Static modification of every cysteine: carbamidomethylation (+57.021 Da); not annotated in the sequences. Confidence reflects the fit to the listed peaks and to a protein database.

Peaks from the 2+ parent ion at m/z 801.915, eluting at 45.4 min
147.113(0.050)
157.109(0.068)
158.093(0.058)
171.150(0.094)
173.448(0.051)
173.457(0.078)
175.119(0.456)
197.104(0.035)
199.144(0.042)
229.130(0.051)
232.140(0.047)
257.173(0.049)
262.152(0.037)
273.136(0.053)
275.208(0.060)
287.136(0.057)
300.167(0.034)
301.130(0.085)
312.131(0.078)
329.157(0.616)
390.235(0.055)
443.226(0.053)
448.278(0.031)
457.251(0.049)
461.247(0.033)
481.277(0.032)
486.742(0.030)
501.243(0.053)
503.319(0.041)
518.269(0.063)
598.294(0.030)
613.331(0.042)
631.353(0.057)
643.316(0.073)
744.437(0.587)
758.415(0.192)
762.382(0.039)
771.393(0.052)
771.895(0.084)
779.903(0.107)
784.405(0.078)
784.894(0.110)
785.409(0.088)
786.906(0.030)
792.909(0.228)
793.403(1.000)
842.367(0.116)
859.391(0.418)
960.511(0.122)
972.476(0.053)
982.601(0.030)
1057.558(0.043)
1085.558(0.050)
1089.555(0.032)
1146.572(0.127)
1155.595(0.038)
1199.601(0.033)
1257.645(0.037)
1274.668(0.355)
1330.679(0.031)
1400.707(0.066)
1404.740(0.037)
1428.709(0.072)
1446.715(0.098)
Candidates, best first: {"RGDKGETDLLGGSAAR": "firm"}
Molecular formula: C64H111N23O25 | Calculated monoisotopic mass: 1601.8121 Da | Intensity explained: 74% | Cleavages seen: 11 of 15 | Protein match: Corrinoid adenosyltransferase (HMPREF0397_0642, D5RBQ7) | Residues: 16-31
Fragment matches: 157.109 (y1-H2O); 158.093 (y1-NH3); 175.119 (y1); 197.104 (b2-NH3); 229.130 (y2-NH3); 287.136 (int GSAA); 300.167 (y3-NH3); 312.131 (b3-NH3); 329.157 (b3); 457.251 (b4); 461.247 (y5); 486.742 (b9++); 501.243 (y6-NH3); 518.269 (y6); 631.353 (y7); 643.316 (b6); 744.437 (y8); 792.909 (p-H2O++); 793.403 (p-NH3++); 842.367 (b8-NH3); 859.391 (b8); 960.511 (y10); 972.476 (b9); 1057.558 (a10); 1085.558 (b10); 1089.555 (y11); 1146.572 (y12); 1199.601 (b12); 1257.645 (y13-NH3); 1274.668 (y13); 1400.707 (a15); 1428.709 (b15); 1446.715 (y15)

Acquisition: This one is from Fusobacterium nucleatum subsp. nucleatum ATCC 23726. Recorded for this sample: strain: ATCC 23726; material: cells; genome: NZ_CP028109.1. The protease here was trypsin. Instrument: Orbitrap Fusion, HCD.